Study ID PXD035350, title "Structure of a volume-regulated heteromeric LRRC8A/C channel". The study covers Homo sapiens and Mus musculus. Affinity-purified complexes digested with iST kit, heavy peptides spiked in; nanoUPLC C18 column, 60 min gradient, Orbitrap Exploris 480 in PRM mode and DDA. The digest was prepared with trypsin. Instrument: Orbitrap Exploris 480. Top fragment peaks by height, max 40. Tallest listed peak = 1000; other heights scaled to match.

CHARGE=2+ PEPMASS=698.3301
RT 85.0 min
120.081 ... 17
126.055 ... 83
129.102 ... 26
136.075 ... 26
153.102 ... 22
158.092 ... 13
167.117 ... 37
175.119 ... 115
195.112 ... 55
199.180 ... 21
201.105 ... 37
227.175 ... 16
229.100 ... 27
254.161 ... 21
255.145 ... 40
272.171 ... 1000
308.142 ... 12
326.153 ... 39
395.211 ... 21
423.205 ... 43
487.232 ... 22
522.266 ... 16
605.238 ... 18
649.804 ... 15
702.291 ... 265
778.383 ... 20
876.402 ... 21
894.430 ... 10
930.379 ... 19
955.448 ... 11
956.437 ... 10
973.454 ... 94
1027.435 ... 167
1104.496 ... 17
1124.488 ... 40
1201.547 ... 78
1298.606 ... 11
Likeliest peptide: PPPMPPMNFDPR (99%)
Modified residues: none
Calculated mass: 1394.6475 Da
Explained intensity: 82%
Bond coverage: 7 of 11
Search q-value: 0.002
Observed mass: 1394.646 Da
Labelled peaks:
120.081 ... 17 immonium F
126.055 ... 83 none
129.102 ... 26 none
136.075 ... 26 none
153.102 ... 22 none
158.092 ... 13 y1-NH3
167.117 ... 37 a2
175.119 ... 115 y1
195.112 ... 55 b2
199.180 ... 21 none
201.105 ... 37 internal-PM-CO
227.175 ... 16 none
229.100 ... 27 internal-PM
254.161 ... 21 y2-H2O
255.145 ... 40 y2-NH3
272.171 ... 1000 y2
308.142 ... 12 none
326.153 ... 39 internal-PPM
395.211 ... 21 a4
423.205 ... 43 b4
487.232 ... 22 y8++
522.266 ... 16 none
605.238 ... 18 internal-PMNFD
649.804 ... 15 y11++
702.291 ... 265 internal-PPMNFD
778.383 ... 20 none
876.402 ... 21 y7
894.430 ... 10 none
930.379 ... 19 none
955.448 ... 11 y8-H2O
956.437 ... 10 none
973.454 ... 94 y8
1027.435 ... 167 none
1104.496 ... 17 y9
1124.488 ... 40 b10
1201.547 ... 78 y10
1298.606 ... 11 y11